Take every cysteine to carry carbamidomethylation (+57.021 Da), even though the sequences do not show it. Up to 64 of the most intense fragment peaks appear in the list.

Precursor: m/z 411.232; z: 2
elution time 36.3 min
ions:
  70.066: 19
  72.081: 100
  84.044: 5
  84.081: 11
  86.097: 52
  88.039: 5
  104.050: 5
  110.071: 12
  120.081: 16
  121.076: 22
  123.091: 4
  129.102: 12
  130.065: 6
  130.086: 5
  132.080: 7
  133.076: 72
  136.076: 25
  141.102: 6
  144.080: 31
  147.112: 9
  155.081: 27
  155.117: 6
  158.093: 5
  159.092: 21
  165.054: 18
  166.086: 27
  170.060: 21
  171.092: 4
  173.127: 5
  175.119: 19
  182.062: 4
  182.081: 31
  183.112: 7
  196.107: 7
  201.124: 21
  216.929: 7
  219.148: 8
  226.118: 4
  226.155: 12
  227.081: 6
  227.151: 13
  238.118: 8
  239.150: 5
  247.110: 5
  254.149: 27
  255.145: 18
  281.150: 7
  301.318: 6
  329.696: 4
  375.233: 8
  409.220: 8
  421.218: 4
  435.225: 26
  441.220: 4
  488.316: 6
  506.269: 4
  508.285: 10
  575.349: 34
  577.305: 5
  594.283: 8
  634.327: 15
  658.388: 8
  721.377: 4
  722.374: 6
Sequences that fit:
  VM[Oxidation]SISIR: confident, 98%
Theoretical neutral mass: 820.4477 Da
Intensity explained: 26%
Protein match: Macrophage colony-stimulating factor 1 receptor (CSF1R, P07333)
Location: 186-192
Taxon: Homo sapiens
Neutral mass: 820.449 Da
Residues the ladder does not order: V1-M2, S5-I6
Interpreted peaks:
- 72.081: Imm-V
- 86.097: Imm-L/I
- 158.093: y1-17
- 175.119: y1
- 183.112: b2-64
- 247.110: b2
- 375.233: y3
- 488.316: y4
- 575.349: y5
- 658.388: y6-64

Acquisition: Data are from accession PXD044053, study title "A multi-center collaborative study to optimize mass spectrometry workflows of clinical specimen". The sample derives from Homo sapiens. The enzyme used for digestion was trypsin. MS2 fragmentation method: HCD.